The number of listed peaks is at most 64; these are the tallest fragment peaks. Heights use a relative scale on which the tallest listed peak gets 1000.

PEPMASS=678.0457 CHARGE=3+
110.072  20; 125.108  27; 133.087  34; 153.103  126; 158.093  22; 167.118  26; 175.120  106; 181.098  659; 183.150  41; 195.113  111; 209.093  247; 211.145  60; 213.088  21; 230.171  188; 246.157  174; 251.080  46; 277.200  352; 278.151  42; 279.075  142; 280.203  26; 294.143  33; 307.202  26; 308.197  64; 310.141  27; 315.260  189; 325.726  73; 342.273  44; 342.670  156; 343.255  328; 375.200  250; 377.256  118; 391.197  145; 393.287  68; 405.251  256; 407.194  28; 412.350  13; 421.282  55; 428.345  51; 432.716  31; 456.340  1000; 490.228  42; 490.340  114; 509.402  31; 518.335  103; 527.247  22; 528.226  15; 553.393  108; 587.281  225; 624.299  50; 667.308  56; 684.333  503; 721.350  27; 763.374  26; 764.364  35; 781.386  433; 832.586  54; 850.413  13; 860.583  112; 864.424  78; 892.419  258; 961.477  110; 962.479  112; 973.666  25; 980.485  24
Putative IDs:
- [TMT6plex]-ILPPPLIPT[Phospho]PPPDEAR: confident
Formula: C89[13C]4H152N20[15N]O27P; Explained intensity: 70%; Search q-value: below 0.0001; Organism: Mus musculus; Neutral mass: 2031.115 Da
Identified fragments: 158.09 [y1-NH3+], 167.12 [int(PP-CO)], 175.12 [y1+], 183.15 [int(LP-CO)], 195.11 [int(PP)], 211.15 [int(LP)], 213.09 [int(PD)], 230.17 [cleaved tag], 246.16 [y2+], 251.08 [int(PT[Phospho]-CO)], 279.08 [int(PT[Phospho])], 294.14 [y5++], 308.20 [int(LPP)], 310.14 [int(PPD)], 315.26 [a1+], 342.67 [y6++], 343.26 [b1+], 375.20 [y3+], 391.20 [y7++], 405.25 [int(LPPP)], 407.19 [int(PPPD)], 421.28 [int(PPLI)], 428.35 [a2+], 432.72 [y8-H3PO4++], 456.34 [b2+], 490.23 [y4+], 518.34 [int(PPPLI)], 553.39 [b3+], 587.28 [y5+], 667.31 [y6-NH3+], 684.33 [y6+], 763.37 [y7-H2O+], 764.36 [y7-NH3+], 781.39 [y7+], 832.59 [a6+], 860.58 [b6+], 864.42 [y8-H3PO4+], 961.48 [y9-H3PO4+], 962.48 [y9-H3PO4+ M+1], 973.67 [b7+]

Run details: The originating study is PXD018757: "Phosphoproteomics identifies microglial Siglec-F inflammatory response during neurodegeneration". The sample is from Mus musculus. Phosphoproteomics of mouse models of neurodegeneration (CK-p25, 5XFAD, Tau P301S) in hippocampus and cortex, compared with wild-type or control mice. TMT-multiplexed peptides were enriched for phosphotyrosine, MAPK/CDK substrate motifs or global phosphopeptides. Experimental condition: method: TMT labelled, phosphopeptide enrichment, LC-MS/MS. The digestion used trypsin. The technique used to fragment the peptides was HCD.